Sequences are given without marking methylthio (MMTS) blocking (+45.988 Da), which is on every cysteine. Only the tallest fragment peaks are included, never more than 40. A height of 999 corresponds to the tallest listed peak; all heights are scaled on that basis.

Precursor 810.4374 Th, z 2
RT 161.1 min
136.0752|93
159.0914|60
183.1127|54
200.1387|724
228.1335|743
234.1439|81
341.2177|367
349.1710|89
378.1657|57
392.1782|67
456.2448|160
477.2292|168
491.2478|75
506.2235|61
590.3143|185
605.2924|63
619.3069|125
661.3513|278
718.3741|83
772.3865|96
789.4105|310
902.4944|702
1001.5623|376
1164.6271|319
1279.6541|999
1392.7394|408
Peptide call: NLIDYVIQALQDSK, probability 0.99
Molecular formula: C72H118N18O24
Share of listed intensity explained: 96%
Backbone bonds with an ion: 11 of 13
Observed mass: 1618.860 Da
Stretches of unproven order: N1-L2, S13-K14
Explained peaks: 136.0752: immonium Y, 200.1387: a(2), 228.1335: b(2), 234.1439: y(2), 341.2177: b(3), 349.1710: y(3), 378.1657: internal-DYV, 392.1782: internal-IDY, 456.2448: b(4), 477.2292: y(4), 491.2478: internal-IDYV, 590.3143: y(5), 619.3069: b(5), 661.3513: y(6), 718.3741: b(6), 772.3865: y(7)-NH3, 789.4105: y(7), 902.4944: y(8), 1001.5623: y(9), 1164.6271: y(10), 1279.6541: y(11), 1392.7394: y(12)

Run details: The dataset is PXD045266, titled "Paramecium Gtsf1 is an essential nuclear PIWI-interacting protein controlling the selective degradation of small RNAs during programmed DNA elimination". This one is from Paramecium triaurelia. The sample: strain: 51; material: whole cells; time: about 1.5 h before onset of autogamy; extract: anti-FLAG immunoprecipitation. The peptides result from digestion with trypsin. Recorded on LTQ Orbitrap Elite.